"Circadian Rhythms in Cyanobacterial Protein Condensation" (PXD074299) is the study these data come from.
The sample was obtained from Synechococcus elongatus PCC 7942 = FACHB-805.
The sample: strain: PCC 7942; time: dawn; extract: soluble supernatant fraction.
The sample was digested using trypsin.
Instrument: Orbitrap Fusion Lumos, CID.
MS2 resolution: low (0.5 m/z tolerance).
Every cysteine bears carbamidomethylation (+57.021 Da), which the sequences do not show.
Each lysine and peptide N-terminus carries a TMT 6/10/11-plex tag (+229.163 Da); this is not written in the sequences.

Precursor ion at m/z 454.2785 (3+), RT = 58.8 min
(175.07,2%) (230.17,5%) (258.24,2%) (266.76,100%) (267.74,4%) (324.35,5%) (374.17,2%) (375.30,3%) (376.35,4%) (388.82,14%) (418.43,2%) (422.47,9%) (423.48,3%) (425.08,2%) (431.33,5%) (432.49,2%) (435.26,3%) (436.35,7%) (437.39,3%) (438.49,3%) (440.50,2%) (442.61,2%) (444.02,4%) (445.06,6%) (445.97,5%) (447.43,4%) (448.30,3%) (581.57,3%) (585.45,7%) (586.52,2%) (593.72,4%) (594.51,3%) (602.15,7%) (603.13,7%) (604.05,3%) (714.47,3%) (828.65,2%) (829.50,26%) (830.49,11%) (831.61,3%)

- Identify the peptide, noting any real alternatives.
  IIEEDKR
Confidence: 95%
Alternative assignments: none

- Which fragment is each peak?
  266.76: y2++
388.82: y4++
585.45: b3
586.52: b3 isotope
714.47: b4
829.50: b5
830.49: b5 isotope